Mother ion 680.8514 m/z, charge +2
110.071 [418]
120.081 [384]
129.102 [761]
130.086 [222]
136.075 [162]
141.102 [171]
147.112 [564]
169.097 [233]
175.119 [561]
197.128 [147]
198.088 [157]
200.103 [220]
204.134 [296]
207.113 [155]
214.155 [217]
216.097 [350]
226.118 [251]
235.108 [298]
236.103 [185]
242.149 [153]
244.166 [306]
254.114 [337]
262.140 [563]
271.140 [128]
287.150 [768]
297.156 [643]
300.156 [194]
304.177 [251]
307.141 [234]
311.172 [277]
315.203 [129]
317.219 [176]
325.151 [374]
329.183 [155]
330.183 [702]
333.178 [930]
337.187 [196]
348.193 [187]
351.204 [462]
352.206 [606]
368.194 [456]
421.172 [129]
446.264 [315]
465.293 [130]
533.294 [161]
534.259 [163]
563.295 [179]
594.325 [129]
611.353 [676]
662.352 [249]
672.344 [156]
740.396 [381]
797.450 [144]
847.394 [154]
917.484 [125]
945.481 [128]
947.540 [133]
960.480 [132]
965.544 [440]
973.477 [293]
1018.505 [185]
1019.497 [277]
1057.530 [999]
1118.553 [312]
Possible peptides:
1) FRPLNESEVNR (confidence 99%)
Modifications: none
Chemical formula: C58H93N19O19
Calculated mass: 1359.6895 Da
Error: -0.9 ppm
Explained intensity: 19%
Source protein: Kinesin-1 heavy chain (KIF5B, P33176)
Protein positions: 15-25
Taxon: Homo sapiens
Stretches of unproven order: F1-R2, N5-E8, V9-N10
Fragment ions: y9 at 1057.530, b2-17 at 287.150, y1 at 175.119, immonium F at 120.081, b8 at 973.477, b2 at 304.177, prec-17^2 at 672.344, y7 at 847.394, y8 at 960.480, a8 at 945.481

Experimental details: The biological source of the sample is Homo sapiens. Experimental condition: strain: HEK293T; material: cells; genotype: overexpression of Flag-tagged Amuc_2172; treatment: bait: Flag-Amuc_2172; extract: anti-Flag immunoprecipitation. The proteins underwent trypsin digestion. Note that the data were acquired on Orbitrap Fusion Lumos with HCD fragmentation.